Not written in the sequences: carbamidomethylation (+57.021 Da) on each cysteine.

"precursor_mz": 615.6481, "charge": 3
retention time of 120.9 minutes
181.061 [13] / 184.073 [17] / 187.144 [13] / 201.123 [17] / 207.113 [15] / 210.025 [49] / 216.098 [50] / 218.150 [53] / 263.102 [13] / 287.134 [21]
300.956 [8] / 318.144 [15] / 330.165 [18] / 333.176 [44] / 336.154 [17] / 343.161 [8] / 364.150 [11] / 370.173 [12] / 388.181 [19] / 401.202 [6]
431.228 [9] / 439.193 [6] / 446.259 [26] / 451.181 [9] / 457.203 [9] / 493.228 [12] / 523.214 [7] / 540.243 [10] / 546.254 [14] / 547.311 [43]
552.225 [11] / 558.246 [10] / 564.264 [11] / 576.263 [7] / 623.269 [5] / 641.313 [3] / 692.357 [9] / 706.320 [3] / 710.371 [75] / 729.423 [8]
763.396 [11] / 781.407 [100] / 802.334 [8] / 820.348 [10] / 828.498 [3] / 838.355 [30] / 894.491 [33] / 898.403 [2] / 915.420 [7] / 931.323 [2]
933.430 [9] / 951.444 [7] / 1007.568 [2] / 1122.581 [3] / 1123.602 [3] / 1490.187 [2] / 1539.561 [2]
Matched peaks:
y2-NH3 201.12
b2 216.10
y2 218.15
FD internal 263.10
b3 287.13
STF-H2O internal 318.14
TLD internal 330.17
y3 333.18
STF internal 336.15
TFD internal 364.15
b4-H2O 370.17
b4 388.18
TLDA internal 401.20
y4 446.26
STFD internal 451.18
b5-H2O 457.20
YTLD internal 493.23
y5 547.31
b6-H2O 558.25
b6 576.26
y6-H2O 692.36
y6 710.37
y7-H2O 763.40
y7 781.41
b8-H2O 820.35
b8 838.36
y8 894.49
b9-H2O 933.43
b9 951.44
y9 1007.57
Candidate peptides:
* SQATSTFDLLAYTLDAK (prob. 99%)
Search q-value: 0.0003
Protein: Apolipoprotein B-100 (LOC106571178, A0A1S3M854)
Neutral mass: 1843.922 Da

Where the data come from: Sample species: Salmo salar. Recorded for this sample: material: blood plasma. Digestion enzyme: trypsin. Instrument | Q Exactive.